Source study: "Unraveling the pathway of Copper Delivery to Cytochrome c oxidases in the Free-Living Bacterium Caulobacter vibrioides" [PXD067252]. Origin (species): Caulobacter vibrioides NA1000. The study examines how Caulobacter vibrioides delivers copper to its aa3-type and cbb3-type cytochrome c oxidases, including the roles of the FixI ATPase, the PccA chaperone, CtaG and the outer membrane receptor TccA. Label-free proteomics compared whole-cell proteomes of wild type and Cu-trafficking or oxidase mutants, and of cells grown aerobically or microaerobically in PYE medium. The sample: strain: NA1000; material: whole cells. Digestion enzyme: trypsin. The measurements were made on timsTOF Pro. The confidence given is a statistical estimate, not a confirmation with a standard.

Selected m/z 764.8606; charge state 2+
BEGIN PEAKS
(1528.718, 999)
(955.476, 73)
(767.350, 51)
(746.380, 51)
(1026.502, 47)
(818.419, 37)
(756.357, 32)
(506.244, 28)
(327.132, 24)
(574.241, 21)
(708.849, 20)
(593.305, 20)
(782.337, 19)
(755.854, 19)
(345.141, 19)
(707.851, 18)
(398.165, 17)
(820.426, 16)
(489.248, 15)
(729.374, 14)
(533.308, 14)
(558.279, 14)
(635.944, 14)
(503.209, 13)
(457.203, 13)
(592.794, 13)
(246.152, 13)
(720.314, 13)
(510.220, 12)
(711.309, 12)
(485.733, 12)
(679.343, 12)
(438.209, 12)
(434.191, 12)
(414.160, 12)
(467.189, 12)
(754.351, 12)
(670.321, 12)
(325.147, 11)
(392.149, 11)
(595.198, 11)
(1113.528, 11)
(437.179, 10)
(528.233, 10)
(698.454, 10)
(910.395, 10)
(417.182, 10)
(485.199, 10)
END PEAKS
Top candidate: DGTAASAHAQLMEAR, probability 99%
Elemental formula: C61H101N21O23S; Theoretical neutral mass: 1527.7100 Da; Error: -2.2 ppm; Share of listed intensity explained: 77%; Cleavages seen: 9 of 14; Protein match: Phosphotransferase family protein (CCNA_00301, A0A0H3C4Z9); Position in protein: 329-343; Taxon: Caulobacter vibrioides; Residues the ladder does not order: D1-A4, M12-E13, A14-R15
Matched peaks: {"246.152": "y2", "327.132": "b4-H2O", "345.141": "b4", "398.165": "b5-H2O", "485.199": "b6-H2O", "503.209": "b6", "506.244": "y4", "574.241": "b7", "592.794": "y11 2+", "670.321": "y13-NH3 2+", "711.309": "b8", "729.374": "y6-H2O", "755.854": "precursor-H2O 2+", "756.357": "precursor-NH3 2+", "782.337": "b9", "818.419": "y7", "910.395": "b10", "955.476": "y8", "1026.502": "y9", "1113.528": "y10", "1528.718": "precursor"}